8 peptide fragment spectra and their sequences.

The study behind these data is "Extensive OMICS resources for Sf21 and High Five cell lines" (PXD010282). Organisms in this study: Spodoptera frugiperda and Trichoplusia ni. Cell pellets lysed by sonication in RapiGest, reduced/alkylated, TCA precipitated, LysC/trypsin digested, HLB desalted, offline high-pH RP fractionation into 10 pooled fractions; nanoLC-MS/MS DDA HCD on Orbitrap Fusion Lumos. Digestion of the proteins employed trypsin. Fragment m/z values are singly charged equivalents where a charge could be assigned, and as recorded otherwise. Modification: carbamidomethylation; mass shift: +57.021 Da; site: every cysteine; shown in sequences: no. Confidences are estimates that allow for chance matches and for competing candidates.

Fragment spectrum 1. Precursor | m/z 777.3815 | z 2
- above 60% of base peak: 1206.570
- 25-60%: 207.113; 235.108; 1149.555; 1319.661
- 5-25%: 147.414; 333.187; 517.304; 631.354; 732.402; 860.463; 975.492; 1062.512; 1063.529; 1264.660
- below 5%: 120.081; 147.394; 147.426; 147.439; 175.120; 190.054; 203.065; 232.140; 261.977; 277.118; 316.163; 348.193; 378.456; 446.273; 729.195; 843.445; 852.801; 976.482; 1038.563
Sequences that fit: {"SFLGSSDQTNAITGR": "99%"}
Labelled peaks:
mz,ion
120.081,imm(F)
175.120,y1
203.065,internal-SD
207.113,a2
232.140,y2
235.108,b2
316.163,y3-NH3
333.187,y3
348.193,b3
446.273,y4
517.304,y5
631.354,y6
732.402,y7
843.445,y8-NH3
860.463,y8
975.492,y9
1062.512,y10
1149.555,y11
1206.570,y12
1319.661,y13

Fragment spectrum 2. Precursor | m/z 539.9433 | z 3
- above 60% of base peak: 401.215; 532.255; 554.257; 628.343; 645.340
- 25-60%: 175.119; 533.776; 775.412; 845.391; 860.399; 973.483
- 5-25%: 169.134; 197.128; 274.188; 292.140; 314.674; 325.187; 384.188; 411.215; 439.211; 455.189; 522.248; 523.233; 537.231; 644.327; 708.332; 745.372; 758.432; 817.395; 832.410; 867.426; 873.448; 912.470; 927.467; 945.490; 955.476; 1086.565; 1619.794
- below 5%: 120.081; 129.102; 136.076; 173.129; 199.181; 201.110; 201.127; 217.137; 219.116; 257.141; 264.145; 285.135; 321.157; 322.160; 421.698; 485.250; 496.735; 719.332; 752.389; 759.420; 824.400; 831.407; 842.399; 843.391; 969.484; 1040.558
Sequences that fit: {"KKEEETDLLMPER": "99%"}
Labelled peaks:
mz,ion
129.102,b2 2+
175.119,y1
201.110,y3 2+
384.188,y3-NH3
401.215,y3
421.698,b7-H2O 2+
532.255,y4
644.327,b5
645.340,y5
745.372,b6
832.410,a7
860.399,b7
873.448,y7
945.490,a8
955.476,b8-H2O
973.483,b8
1086.565,b9

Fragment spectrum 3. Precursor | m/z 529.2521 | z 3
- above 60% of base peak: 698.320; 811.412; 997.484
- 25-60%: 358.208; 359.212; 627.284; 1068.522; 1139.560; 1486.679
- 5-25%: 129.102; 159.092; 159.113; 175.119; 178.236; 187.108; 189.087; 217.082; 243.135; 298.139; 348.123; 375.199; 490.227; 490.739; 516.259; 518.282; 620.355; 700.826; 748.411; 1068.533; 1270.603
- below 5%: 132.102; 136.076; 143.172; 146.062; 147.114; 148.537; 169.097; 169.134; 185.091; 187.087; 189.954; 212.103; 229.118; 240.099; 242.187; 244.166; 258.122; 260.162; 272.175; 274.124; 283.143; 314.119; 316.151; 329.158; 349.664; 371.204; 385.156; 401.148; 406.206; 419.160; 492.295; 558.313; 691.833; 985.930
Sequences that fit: {"VSEMAAWLAHDAER": "99%"}
Labelled peaks:
mz,ion
159.092,imm(W)
159.113,a2
169.097,b2-H2O
175.119,y1
187.108,b2
189.087,internal-SE-CO
217.082,internal-SE
258.122,internal-AW
274.124,internal-MAA
298.139,b3-H2O
316.151,b3
329.158,internal-AAW
348.123,internal-SEM
349.664,y6 2+
375.199,y3
406.206,y7 2+
419.160,internal-SEMA
490.227,y4
490.739,y8-NH3 2+
627.284,y5
698.320,y6
811.412,y7
997.484,y8
1068.522,y9
1139.560,y10
1270.603,y11
1486.679,y13

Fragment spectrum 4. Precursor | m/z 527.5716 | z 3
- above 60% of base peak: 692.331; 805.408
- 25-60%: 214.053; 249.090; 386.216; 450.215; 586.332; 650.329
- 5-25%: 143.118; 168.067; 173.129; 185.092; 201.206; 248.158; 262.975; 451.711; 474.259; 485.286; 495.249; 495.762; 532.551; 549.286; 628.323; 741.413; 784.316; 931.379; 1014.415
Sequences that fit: {"VAYHDDTETVQM[+15.9949]R": "90%"}
Labelled peaks:
mz,ion
143.118,a2
386.216,y3-CH4SO
450.215,y3
485.286,y4-CH4SO
549.286,y4
586.332,y5-CH4SO
650.329,y5
784.316,b7-H2O
931.379,b8
1014.415,b9-H2O

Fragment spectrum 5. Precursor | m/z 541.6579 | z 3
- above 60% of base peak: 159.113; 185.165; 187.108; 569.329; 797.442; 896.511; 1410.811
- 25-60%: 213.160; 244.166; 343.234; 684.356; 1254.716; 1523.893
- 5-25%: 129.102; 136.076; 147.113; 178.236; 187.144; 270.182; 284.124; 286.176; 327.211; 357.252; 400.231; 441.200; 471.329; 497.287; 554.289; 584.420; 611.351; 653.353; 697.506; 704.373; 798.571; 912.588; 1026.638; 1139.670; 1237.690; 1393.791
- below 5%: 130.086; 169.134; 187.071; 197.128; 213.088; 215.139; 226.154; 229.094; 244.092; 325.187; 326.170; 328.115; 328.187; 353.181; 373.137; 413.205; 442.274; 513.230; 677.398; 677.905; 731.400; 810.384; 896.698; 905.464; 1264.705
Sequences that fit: {"VLGVNNNNTLLKPVK": "98%"}
Labelled peaks:
mz,ion
129.102,y1-H2O
130.086,y1-NH3
147.113,y1
185.165,a2
213.160,b2
270.182,b3
343.234,y3
471.329,y4
584.420,y5
677.398,y12 2+
677.905,y12 2+ iso1
697.506,y6
912.588,y8
1026.638,y9
1237.690,y11-NH3
1254.716,y11
1393.791,y13-NH3
1410.811,y13
1523.893,y14

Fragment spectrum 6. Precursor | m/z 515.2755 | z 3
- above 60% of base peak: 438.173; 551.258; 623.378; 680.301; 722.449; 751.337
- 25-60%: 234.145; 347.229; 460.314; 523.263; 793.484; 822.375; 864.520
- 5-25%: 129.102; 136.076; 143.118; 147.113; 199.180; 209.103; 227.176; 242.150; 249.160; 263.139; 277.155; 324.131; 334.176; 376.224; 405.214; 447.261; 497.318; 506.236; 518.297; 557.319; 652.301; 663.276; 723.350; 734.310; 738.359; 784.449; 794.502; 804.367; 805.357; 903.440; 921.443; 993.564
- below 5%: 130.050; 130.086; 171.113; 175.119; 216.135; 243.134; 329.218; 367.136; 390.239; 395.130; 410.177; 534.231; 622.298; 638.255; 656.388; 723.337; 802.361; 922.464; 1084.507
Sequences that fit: {"AHDNIEAAVYILSK": "99%"}
Labelled peaks:
mz,ion
129.102,y1-H2O
130.086,y1-NH3
136.076,imm(Y)
143.118,internal-AV-CO
147.113,y1
171.113,internal-AV
199.180,internal-IL-CO
209.103,b2
216.135,y2-H2O
227.176,internal-IL
234.145,y2
242.150,internal-AAV
243.134,internal-IE
249.160,internal-YI-CO
263.139,internal-VY
277.155,internal-YI
324.131,b3
329.218,y3-H2O
334.176,internal-AVY
347.229,y3
367.136,internal-HDN
376.224,internal-VYI
390.239,internal-YIL
405.214,internal-AAVY
410.177,a4
438.173,b4
447.261,internal-AVYI
460.314,y4
523.263,a5
534.231,b5-NH3
551.258,b5
623.378,y5
652.301,a6
663.276,b6-NH3
680.301,b6
722.449,y6
734.310,b7-NH3
751.337,b7
793.484,y7
804.367,b8-H2O
822.375,b8
864.520,y8
903.440,b9-H2O
921.443,b9
993.564,y9
1084.507,b10

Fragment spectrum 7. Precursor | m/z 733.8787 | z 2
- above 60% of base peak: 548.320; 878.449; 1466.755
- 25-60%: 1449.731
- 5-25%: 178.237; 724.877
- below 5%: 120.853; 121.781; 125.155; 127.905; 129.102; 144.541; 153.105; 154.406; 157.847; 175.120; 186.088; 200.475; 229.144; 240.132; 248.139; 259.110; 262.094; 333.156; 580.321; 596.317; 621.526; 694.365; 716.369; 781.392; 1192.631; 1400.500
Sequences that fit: {"QFGQKPSGGPGGPPR": "99%"}
Labelled peaks:
mz,ion
175.120,y1
248.139,a2
259.110,b2-NH3
333.156,b3
580.321,y6
596.317,y13 2+
694.365,y8
724.877,precursor-H2O 2+
781.392,y9
878.449,y10
1466.755,precursor

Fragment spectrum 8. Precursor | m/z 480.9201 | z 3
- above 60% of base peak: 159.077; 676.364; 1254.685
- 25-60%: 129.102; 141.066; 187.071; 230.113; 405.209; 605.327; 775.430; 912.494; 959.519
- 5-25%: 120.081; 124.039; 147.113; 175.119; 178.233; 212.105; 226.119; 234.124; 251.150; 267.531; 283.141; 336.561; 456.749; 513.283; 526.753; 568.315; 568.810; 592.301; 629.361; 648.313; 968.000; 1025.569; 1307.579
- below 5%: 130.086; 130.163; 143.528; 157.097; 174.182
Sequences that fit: {"GETQLHVASISGNK": "99%"}
Labelled peaks:
mz,ion
129.102,y1-H2O
130.086,y1-NH3
147.113,y1
159.077,a2
187.071,b2
212.105,internal-TQ-H2O
230.113,internal-TQ
251.150,internal-LH
405.209,y4
456.749,y9 2+
513.283,y10 2+
568.315,y11-H2O 2+
568.810,y11-NH3 2+
605.327,y6
648.313,b6-H2O
676.364,y7
775.430,y8
912.494,y9
1025.569,y10
1254.685,y12